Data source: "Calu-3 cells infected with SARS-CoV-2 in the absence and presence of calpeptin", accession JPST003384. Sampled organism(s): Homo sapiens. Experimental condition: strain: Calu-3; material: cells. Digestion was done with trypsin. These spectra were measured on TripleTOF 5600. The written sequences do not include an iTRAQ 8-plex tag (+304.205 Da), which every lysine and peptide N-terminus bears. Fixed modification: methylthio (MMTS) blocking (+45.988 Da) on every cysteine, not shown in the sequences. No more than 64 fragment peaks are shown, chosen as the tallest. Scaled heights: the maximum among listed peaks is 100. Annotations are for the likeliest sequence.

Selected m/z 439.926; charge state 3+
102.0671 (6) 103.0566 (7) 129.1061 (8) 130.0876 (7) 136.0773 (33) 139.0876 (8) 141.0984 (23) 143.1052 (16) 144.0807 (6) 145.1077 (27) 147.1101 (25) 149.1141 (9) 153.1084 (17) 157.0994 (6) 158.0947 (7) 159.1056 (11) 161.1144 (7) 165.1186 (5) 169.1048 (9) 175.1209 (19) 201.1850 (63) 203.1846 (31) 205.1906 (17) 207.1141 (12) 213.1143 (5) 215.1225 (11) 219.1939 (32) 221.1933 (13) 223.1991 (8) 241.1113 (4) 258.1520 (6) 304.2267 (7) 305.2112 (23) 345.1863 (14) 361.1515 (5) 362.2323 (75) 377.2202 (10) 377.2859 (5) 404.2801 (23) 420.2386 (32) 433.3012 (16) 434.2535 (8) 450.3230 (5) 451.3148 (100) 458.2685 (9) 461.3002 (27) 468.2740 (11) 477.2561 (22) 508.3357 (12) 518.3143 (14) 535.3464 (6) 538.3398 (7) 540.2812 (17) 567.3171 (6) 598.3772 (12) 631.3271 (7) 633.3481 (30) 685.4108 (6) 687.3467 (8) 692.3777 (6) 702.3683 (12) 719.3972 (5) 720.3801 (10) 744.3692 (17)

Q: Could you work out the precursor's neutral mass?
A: In daltons, 1316.756, from (m/z − 1.00728) × 3.

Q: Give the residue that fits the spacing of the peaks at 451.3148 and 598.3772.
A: The residue matching the gap of 147.0624 is phenylalanine (F), residue mass 147.0684.

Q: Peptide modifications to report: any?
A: The answer is no.

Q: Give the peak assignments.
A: cleaved tag (305.2112); b_1 (362.2323); a_2 (433.3012); precursor-NH3^3 (434.2535); y_1 (451.3148); b_2 (461.3002); b_3 (518.3143); y_2 (598.3772); b_4 (633.3481); y_3 (685.4108); b_5-H2O (702.3683); b_5 (720.3801)

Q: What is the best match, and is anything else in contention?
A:
  GVGDSFK (confidence 99%)

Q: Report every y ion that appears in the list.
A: y1, y2 and y3.

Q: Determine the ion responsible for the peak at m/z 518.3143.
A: The peak at m/z 518.3143 belongs to b_3, i.e. the first 3 residues (GVG), charge 1+.